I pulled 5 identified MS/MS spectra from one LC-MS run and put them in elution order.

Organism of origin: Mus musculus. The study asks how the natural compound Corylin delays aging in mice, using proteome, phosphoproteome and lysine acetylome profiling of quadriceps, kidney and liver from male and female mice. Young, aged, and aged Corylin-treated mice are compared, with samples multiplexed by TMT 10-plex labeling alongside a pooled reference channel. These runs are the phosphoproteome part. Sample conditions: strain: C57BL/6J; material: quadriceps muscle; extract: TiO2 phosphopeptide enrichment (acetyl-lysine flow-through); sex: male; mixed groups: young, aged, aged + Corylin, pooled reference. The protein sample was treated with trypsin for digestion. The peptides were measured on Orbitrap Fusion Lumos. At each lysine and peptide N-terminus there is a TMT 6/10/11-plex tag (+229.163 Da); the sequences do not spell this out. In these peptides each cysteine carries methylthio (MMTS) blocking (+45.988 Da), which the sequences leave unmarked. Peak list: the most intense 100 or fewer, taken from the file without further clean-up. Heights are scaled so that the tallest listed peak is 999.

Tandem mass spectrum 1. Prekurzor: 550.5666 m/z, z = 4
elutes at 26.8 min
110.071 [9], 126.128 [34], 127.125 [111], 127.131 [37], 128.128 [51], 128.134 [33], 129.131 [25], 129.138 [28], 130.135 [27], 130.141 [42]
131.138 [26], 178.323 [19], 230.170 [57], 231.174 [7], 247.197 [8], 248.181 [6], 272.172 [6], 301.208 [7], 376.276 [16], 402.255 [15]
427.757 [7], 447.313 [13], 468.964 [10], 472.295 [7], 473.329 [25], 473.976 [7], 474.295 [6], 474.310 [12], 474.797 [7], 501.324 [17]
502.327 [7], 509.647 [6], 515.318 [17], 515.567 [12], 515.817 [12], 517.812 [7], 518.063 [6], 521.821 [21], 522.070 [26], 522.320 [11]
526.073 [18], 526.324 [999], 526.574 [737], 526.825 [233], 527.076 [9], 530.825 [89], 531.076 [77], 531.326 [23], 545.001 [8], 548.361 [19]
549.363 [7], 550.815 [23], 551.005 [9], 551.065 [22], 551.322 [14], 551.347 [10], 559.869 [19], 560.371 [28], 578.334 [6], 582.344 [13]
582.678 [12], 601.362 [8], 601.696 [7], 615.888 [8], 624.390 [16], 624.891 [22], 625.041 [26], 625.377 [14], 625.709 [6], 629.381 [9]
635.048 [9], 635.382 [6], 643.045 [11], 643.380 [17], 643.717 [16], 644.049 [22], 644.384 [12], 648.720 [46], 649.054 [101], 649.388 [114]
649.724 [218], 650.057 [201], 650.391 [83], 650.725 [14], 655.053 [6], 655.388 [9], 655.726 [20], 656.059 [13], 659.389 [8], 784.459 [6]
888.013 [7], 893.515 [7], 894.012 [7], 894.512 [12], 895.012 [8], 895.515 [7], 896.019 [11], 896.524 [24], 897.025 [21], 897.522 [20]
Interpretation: ATVQS(ph)REGGKVTAK
Confidence in the match: strong, 90%
Monoisotopic mass: 2198.2393 Da
Peak assignments:
126.128  reporter ion
127.125  reporter ion
127.131  reporter ion
128.128  reporter ion
128.134  reporter ion
129.131  reporter ion
129.138  reporter ion
130.135  reporter ion
130.141  reporter ion
131.138  reporter ion
230.170  intact tag
231.174  intact tag isotope
301.208  b1+
376.276  y1+
402.255  b2+
427.757  b6-H3PO4++
447.313  y2+
473.329  a3+
501.324  b3+
502.327  b3+ isotope
526.073  prec-H3PO4++++
548.361  y3+
549.363  y3+ isotope
559.869  y7++
624.390  y8++
624.891  y8++ isotope
629.381  b4+

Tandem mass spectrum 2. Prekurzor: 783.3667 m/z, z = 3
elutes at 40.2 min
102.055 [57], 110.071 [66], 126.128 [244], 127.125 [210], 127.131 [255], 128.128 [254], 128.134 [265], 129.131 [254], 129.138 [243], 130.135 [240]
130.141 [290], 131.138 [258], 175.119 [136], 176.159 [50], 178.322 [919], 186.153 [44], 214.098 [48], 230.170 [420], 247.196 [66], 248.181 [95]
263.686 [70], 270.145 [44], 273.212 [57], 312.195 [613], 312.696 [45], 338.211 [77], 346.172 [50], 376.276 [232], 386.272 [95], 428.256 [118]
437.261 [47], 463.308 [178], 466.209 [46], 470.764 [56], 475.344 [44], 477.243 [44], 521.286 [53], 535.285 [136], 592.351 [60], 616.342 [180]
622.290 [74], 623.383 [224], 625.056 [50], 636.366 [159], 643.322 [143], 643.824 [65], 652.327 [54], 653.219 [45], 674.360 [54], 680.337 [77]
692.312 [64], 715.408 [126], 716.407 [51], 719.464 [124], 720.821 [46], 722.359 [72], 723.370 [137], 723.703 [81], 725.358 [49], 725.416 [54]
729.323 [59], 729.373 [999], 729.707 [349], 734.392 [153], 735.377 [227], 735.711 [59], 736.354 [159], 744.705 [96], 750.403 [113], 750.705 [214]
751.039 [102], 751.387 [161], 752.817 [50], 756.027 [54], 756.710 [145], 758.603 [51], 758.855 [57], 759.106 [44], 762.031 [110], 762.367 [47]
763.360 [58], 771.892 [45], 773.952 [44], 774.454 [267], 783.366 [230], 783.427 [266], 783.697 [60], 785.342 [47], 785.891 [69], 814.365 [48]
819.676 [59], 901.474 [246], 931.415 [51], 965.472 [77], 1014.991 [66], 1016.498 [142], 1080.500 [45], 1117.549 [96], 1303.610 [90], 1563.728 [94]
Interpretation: RPAS(ph)PYGETDGEVAM(ox)VTSR
Confidence in the match: very strong, 99%
Monoisotopic mass: 2347.0718 Da
Peak assignments:
102.055  imm(E)
126.128  reporter ion
127.125  reporter ion
127.131  reporter ion
128.128  reporter ion
128.134  reporter ion
129.131  reporter ion
129.138  reporter ion
130.135  reporter ion
130.141  reporter ion
131.138  reporter ion
175.119  y1+
230.170  intact tag
312.195  b4-H3PO4++
312.696  b4-H3PO4++ isotope
346.172  y3-NH3+
386.272  b1+
470.764  b7-H3PO4++
535.285  b8-H3PO4++
616.342  y6-CH4SO+
623.383  b4-H3PO4+
643.322  b10-H3PO4++
643.824  b10-H3PO4++ isotope
680.337  y6+
692.312  b10++
715.408  y7-CH4SO+
716.407  y7-CH4SO+ isotope
720.821  b11++
736.354  b12-H3PO4++
750.705  prec-H3PO4+++
751.039  prec-H3PO4+++ isotope
762.031  prec-CH4SO+++
762.367  prec-CH4SO+++ isotope
783.366  prec+++
783.697  prec+++ isotope
785.342  b12++
785.891  b13-H3PO4++
814.365  y15++
901.474  y9-CH4SO+
965.472  y9+
1016.498  y10-CH4SO+
1080.500  y10+
1117.549  y11-CH4SO+
1303.610  y13-CH4SO+
1563.728  y15-CH4SO+

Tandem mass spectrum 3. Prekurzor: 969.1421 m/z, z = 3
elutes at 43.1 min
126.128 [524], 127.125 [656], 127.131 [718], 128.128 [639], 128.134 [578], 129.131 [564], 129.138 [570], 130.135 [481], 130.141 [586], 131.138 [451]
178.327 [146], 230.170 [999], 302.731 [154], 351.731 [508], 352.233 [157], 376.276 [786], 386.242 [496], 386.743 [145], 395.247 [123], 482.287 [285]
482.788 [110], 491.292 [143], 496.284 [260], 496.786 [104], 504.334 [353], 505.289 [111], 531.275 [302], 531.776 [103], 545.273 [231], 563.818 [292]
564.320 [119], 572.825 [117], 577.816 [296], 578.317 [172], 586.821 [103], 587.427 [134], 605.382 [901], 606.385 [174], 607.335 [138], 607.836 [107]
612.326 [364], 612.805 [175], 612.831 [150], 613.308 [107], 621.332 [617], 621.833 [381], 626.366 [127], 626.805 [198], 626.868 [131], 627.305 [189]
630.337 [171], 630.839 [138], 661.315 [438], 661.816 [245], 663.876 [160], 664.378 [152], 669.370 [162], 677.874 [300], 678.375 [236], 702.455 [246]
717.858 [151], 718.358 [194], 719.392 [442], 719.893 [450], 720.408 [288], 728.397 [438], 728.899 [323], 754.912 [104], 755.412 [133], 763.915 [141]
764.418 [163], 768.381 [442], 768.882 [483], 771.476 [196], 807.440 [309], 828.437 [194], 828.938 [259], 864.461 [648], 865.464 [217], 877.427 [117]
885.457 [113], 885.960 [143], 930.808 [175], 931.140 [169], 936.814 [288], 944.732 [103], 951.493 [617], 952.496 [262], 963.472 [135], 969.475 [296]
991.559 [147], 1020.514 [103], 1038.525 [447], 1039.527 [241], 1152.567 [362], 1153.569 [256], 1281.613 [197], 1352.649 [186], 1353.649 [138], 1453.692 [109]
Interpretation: KDS(ph)GYYSLTAENSSGSDTQK
Confidence in the match: very strong, 99%
Monoisotopic mass: 2904.3999 Da
Peak assignments:
126.128  reporter ion
127.125  reporter ion
127.131  reporter ion
128.128  reporter ion
128.134  reporter ion
129.131  reporter ion
129.138  reporter ion
130.135  reporter ion
130.141  reporter ion
131.138  reporter ion
230.170  intact tag
351.731  b2++
352.233  b2++ isotope
376.276  y1+
386.242  b3-H3PO4++
386.743  b3-H3PO4++ isotope
496.284  b5-H3PO4++
496.786  b5-H3PO4++ isotope
504.334  y2+
545.273  b5++
577.816  b6-H3PO4++
578.317  b6-H3PO4++ isotope
587.427  b1+
605.382  y3+
606.385  y3+ isotope
621.332  b7-H3PO4++
621.833  b7-H3PO4++ isotope
626.805  b6++
627.305  b6++ isotope
661.315  b7-H2O++
661.816  b7-H2O++ isotope
677.874  b8-H3PO4++
678.375  b8-H3PO4++ isotope
702.455  b2+
717.858  b8-H2O++
718.358  b8-H2O++ isotope
720.408  y4+
728.397  b9-H3PO4++
728.899  b9-H3PO4++ isotope
763.915  b10-H3PO4++
764.418  b10-H3PO4++ isotope
768.381  b9-H2O++
768.882  b9-H2O++ isotope
771.476  b3-H3PO4+
807.440  y5+
828.437  b11-H3PO4++
828.938  b11-H3PO4++ isotope
864.461  y6+
865.464  y6+ isotope
877.427  b11++
885.457  b12-H3PO4++
885.960  b12-H3PO4++ isotope
951.493  y7+
952.496  y7+ isotope
963.472  prec-NH3+++
991.559  b5-H3PO4+
1020.514  y8-H2O+
1038.525  y8+
1039.527  y8+ isotope
1152.567  y9+
1153.569  y9+ isotope
1281.613  y10+
1352.649  y11+
1353.649  y11+ isotope
1453.692  y12+

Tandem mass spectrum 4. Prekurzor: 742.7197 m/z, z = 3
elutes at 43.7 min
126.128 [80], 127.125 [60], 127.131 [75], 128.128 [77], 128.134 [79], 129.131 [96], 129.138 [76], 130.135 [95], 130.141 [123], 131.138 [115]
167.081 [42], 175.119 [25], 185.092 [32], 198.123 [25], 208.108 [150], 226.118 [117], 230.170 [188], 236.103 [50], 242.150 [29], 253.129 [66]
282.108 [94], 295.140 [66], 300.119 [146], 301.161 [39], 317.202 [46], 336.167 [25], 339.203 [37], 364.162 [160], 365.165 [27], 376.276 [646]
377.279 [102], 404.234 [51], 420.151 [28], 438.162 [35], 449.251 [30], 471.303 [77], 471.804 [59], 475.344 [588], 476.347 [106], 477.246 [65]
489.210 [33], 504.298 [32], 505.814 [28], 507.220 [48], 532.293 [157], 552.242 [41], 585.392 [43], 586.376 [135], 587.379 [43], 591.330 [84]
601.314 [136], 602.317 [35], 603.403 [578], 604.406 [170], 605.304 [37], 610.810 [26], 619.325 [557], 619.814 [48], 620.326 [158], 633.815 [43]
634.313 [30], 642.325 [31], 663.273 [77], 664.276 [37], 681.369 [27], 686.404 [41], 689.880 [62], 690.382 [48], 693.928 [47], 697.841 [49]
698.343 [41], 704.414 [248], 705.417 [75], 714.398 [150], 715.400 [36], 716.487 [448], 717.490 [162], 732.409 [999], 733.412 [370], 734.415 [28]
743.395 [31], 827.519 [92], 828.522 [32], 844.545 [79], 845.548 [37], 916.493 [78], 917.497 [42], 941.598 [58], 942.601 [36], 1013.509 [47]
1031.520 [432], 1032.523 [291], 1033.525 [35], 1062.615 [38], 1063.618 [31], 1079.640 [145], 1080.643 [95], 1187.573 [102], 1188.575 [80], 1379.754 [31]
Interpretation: SSQSLPSDSS(ph)PQLQVK
Confidence in the match: very strong, 99%
Monoisotopic mass: 2225.1346 Da
Peak assignments:
126.128  reporter ion
127.125  reporter ion
127.131  reporter ion
128.128  reporter ion
128.134  reporter ion
129.131  reporter ion
129.138  reporter ion
130.135  reporter ion
130.141  reporter ion
131.138  reporter ion
167.081  int. PS-H2O
185.092  int. PS
198.123  int. PQ-CO
226.118  int. PQ
230.170  intact tag
242.150  int. QL
282.108  int. PSD-H2O
300.119  int. PSD
317.202  b1+
339.203  int. PQL
376.276  y1+
377.279  y1+ isotope
404.234  b2+
471.303  y6++
471.804  y6++ isotope
475.344  y2+
476.347  y2+ isotope
504.298  a3+
505.814  y7-H3PO4++
532.293  b3+
585.392  y3-H2O+
586.376  y3-NH3+
587.379  y3-NH3+ isotope
591.330  a4+
601.314  b4-H2O+
602.317  b4-H2O+ isotope
603.403  y3+
604.406  y3+ isotope
619.325  b4+
620.326  b4+ isotope
704.414  a5+
705.417  a5+ isotope
714.398  b5-H2O+
715.400  b5-H2O+ isotope
716.487  y4+
717.490  y4+ isotope
732.409  b5+
733.412  b5+ isotope
734.415  b5+ 2nd isotope
827.519  y5-NH3+
828.522  y5-NH3+ isotope
844.545  y5+
845.548  y5+ isotope
916.493  b7+
917.497  b7+ isotope
941.598  y6+
942.601  y6+ isotope
1013.509  b8-H2O+
1031.520  b8+
1032.523  b8+ isotope
1033.525  b8+ 2nd isotope
1187.573  b10-H3PO4+
1188.575  b10-H3PO4+ isotope

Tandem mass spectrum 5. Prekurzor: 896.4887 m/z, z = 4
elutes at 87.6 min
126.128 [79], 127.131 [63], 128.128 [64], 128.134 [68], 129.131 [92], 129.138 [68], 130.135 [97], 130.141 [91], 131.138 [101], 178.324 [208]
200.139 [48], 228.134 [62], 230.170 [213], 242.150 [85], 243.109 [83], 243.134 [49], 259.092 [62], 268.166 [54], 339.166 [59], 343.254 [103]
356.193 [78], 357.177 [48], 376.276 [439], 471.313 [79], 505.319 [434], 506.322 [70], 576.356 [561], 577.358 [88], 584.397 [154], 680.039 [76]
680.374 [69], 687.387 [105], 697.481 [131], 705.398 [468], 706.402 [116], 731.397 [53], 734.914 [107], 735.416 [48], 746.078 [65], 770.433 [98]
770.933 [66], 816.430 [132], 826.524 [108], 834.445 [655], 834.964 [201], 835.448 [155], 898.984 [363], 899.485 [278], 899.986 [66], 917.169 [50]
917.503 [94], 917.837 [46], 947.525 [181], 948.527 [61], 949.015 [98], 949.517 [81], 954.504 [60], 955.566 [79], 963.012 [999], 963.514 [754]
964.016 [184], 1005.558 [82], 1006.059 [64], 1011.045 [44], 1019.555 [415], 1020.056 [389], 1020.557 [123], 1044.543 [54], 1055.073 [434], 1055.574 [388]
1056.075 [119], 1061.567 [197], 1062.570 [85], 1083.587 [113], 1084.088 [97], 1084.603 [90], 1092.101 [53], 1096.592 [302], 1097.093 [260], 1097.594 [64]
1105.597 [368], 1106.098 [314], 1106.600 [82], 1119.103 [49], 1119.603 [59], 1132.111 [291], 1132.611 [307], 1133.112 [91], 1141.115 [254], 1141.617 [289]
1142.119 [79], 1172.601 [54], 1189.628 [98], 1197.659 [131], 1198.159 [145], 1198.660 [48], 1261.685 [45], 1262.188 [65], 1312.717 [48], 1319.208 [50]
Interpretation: IQLLEEELDRAQEQLATALQNLEEAEK
Confidence in the match: very strong, 99%
Monoisotopic mass: 3581.9194 Da
Peak assignments:
126.128  reporter ion
127.131  reporter ion
128.128  reporter ion
128.134  reporter ion
129.131  reporter ion
129.138  reporter ion
130.135  reporter ion
130.141  reporter ion
131.138  reporter ion
200.139  int. NL-CO
228.134  int. NL
230.170  intact tag
242.150  int. QL
243.109  int. QN
243.134  int. LE
259.092  int. EE
339.166  int. NLE-H2O
343.254  b1+
356.193  int. LQN
357.177  int. NLE
376.276  y1+
471.313  b2+
505.319  y2+
506.322  y2+ isotope
576.356  y3+
577.358  y3+ isotope
584.397  b3+
687.387  y4-H2O+
697.481  b4+
705.398  y4+
706.402  y4+ isotope
734.914  b10++
735.416  b10++ isotope
770.433  b11++
770.933  b11++ isotope
816.430  y5-H2O+
826.524  b5+
834.445  y5+
835.448  y5+ isotope
898.984  b13++
899.485  b13++ isotope
899.986  b13++ 2nd isotope
947.525  y6+
948.527  y6+ isotope
954.504  b14-NH3++
955.566  b6+
963.012  b14++
963.514  b14++ isotope
964.016  b14++ 2nd isotope
1011.045  b15-NH3++
1019.555  b15++
1020.056  b15++ isotope
1020.557  b15++ 2nd isotope
1044.543  y7-NH3+
1055.073  b16++
1055.574  b16++ isotope
1056.075  b16++ 2nd isotope
1061.567  y7+
1062.570  y7+ isotope
1096.592  b17-H2O++
1097.093  b17-H2O++ isotope
1097.594  b17-H2O++ 2nd isotope
1105.597  b17++
1106.098  b17++ isotope
1106.600  b17++ 2nd isotope
1132.111  b18-H2O++
1132.611  b18-H2O++ isotope
1133.112  b18-H2O++ 2nd isotope
1141.115  b18++
1141.617  b18++ isotope
1142.119  b18++ 2nd isotope
1172.601  y8-NH3+
1189.628  y8+
1197.659  b19++
1198.159  b19++ isotope
1198.660  b19++ 2nd isotope
1261.685  b20++
1262.188  b20++ isotope
1312.717  b9+